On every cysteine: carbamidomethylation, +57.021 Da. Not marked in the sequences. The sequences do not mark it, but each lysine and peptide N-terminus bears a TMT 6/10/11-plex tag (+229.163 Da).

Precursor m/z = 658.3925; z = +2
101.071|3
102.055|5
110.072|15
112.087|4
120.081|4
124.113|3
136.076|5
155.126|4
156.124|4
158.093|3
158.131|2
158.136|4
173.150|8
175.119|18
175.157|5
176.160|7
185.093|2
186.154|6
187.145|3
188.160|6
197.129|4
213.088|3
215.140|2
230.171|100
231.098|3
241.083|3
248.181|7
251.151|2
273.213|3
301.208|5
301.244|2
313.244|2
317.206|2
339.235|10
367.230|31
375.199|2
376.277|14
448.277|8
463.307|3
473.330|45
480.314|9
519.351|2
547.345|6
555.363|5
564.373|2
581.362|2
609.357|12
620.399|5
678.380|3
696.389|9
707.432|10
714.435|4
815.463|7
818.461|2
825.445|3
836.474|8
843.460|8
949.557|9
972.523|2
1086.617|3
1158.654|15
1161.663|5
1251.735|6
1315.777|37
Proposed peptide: HLESFPK
Certainty: 99%
Mods: only the fixed ones; Mass error: +0.2 ppm; Bond coverage: 6 of 6; Species: Homo sapiens
Ion assignments:
mz,ion
102.055,Imm-E
110.072,Imm-H
120.081,Imm-F
230.171,tag ion
339.235,a1
367.230,b1
376.277,y1
473.330,y2
480.314,b2
581.362,a3
609.357,b3
620.399,y3
678.380,b4-H2O
696.389,b4
707.432,y4
815.463,a5
818.461,y5-H2O
825.445,b5-H2O
836.474,y5
843.460,b5
949.557,y6
1315.777,p

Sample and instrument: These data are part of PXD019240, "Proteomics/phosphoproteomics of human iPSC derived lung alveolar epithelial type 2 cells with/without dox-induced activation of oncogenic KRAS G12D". The analysed material came from Homo sapiens. Recorded for this sample: strain: iPSC line with NKX2-1 GFP and SFTPC tdTomato reporters; material: iPSC-derived alveolar epithelial type 2 cells; genotype: doxycycline-inducible KRAS G12D in AAVS1; extract: whole proteome; tmt mix: doxycycline vs vehicle. The peptides result from digestion with trypsin. Data were collected on Q Exactive HF-X. These are deconvoluted peaks, so an ion of higher charge, the precursor included, can appear at its 1+ m/z.